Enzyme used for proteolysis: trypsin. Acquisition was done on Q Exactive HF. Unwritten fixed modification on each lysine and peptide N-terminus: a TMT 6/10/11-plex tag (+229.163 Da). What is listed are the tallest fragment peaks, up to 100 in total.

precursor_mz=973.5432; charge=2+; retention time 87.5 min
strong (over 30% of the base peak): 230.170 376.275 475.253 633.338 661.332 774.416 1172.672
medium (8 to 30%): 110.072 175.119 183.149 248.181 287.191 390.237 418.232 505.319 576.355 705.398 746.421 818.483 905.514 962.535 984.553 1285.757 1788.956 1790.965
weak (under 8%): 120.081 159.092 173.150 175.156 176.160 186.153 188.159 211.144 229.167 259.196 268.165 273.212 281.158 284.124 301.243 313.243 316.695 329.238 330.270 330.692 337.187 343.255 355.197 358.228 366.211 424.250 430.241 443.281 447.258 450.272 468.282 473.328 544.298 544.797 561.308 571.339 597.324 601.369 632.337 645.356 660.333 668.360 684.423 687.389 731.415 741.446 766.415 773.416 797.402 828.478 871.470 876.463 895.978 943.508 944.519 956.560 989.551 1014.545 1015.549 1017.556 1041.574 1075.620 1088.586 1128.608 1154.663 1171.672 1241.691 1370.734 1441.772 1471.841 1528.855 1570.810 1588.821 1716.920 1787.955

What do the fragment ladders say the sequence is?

In neutral form, the 2+ precursor at m/z 973.5432 has a mass of 1945.072 Da.

Series: y; read from: C-terminus; start: water plus a proton (19.018):
y1 376.275: +357.257 = K(+229.16)
y2 505.319: +129.044 = E
y3 576.355: +71.036 = A
y4 705.398: +129.043 = E
y5 818.483: +113.085 = L/I
y6 905.514: +87.031 = S
y7 962.535: +57.021 = G
y8 1075.620: +113.085 = L/I
y9 1172.672: +97.052 = P
y10 1285.757: +113.085 = L/I
y11 1471.841: +186.084 = W
y12 1528.855: +57.014 = G
Gap from the last y ion to MH+: 417.22 = a gap that may be G + M, or S + T, after taking off the terminal +229.16 (this step gives no order)

b ions in order from the N-terminus, measured from a proton (1.007):
b1 287.191: +286.184 = G with the terminal +229.16
b2 418.232: +131.041 = M
b3 475.253: +57.021 = G
b4 661.332: +186.079 = W
b5 774.416: +113.084 = L/I
b6 871.470: +97.054 = P
b7 984.553: +113.083 = L/I
b8 1041.574: +57.021 = G
b9 1128.608: +87.034 = S
b10 1241.691: +113.083 = L/I
b11 1370.734: +129.043 = E
b12 1441.772: +71.038 = A
b13 1570.810: +129.038 = E
What remains between the final b ion and the whole peptide (MH+, less water)? 357.26 = K(+229.16)

Record: peptide GMGWLPLGSLEAEK, matched; mass 1945.075 Da, calculated. The masses do not tell L from I, so that choice is not read from the ladders.

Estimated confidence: very strong, 99%
Peak annotations: Imm-W (159.092), internal LP-28 (183.149), internal LP (211.144), whole tag (230.170), a1 (259.196), internal PLG (268.165), b1 (287.191), internal PLGS (355.197), y1 (376.275), a2 (390.237), b2 (418.232), a3 (447.258), internal PLGSL (468.282), b3 (475.253), y2 (505.319), y3 (576.355), internal PLGSLE (597.324), a4 (633.338), b4 (661.332), y4-18 (687.389), y4 (705.398), a5 (746.421), b5 (774.416), y5 (818.483), b6 (871.470), y6 (905.514), y7-18 (944.519), a7 (956.560), y7 (962.535), b7 (984.553), b8 (1041.574), y8 (1075.620), b9 (1128.608), y9-18 (1154.663), y9 (1172.672), b10 (1241.691), y10 (1285.757), b11 (1370.734), b12 (1441.772), y11 (1471.841), y12 (1528.855), b13 (1570.810)